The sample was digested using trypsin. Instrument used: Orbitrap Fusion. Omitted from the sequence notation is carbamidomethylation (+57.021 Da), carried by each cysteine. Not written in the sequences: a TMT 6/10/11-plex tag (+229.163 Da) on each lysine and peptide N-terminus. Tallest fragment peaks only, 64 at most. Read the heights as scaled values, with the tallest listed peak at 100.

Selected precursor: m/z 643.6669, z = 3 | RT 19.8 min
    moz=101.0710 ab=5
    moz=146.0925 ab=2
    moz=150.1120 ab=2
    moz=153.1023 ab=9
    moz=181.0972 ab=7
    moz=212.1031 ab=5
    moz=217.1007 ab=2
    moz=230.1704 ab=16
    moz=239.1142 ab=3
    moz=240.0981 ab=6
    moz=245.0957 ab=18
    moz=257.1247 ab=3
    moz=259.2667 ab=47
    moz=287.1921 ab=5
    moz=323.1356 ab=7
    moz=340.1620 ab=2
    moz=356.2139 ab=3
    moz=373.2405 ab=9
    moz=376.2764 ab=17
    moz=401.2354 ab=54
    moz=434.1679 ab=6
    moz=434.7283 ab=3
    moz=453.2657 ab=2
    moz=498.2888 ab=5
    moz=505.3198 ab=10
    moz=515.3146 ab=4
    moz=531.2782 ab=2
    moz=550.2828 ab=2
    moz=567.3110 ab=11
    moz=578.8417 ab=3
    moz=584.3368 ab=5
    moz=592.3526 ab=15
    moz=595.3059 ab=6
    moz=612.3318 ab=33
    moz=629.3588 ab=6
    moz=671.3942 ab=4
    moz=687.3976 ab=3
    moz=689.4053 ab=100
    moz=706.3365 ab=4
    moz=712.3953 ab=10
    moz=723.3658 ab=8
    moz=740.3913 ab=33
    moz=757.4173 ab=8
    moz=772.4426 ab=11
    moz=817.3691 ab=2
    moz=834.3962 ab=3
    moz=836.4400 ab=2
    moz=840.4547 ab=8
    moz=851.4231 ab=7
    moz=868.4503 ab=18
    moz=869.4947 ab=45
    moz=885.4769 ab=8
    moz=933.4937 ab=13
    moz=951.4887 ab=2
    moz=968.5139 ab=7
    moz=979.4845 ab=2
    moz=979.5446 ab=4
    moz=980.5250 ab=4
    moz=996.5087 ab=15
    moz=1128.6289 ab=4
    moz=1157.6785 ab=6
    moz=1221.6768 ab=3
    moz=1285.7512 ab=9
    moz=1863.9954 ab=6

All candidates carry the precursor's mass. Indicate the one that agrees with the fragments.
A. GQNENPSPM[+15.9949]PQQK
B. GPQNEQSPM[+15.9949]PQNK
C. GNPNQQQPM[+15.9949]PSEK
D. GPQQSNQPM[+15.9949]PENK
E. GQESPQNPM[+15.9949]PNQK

C (GNPNQQQPM[+15.9949]PSEK).

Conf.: 99%
Peak assignments: Q immonium (101.07) | int. NP (212.10) | int. PM[+15.9949]-CO (217.10) | tag ion (230.17) | int. PM[+15.9949] (245.10) | int. QQ (257.12) | b1 (287.19) | int. PNQ (340.16) | a2 (373.24) | y1 (376.28) | b2 (401.24) | b3 (498.29) | y2 (505.32) | y7 2+ (531.28) | a4 (584.34) | y3 (592.35) | y8 2+ (595.31) | b4 (612.33) | y4-H2O (671.39) | y4 (689.41) | a5 (712.40) | b5-NH3 (723.37) | b5 (740.39) | y5-CH4SO (772.44) | y5 (836.44) | a6 (840.45) | b6-NH3 (851.42) | b6 (868.45) | y6-CH4SO (869.49) | y6 (933.49) | a7 (968.51) | b7-NH3 (979.48) | b7 (996.51)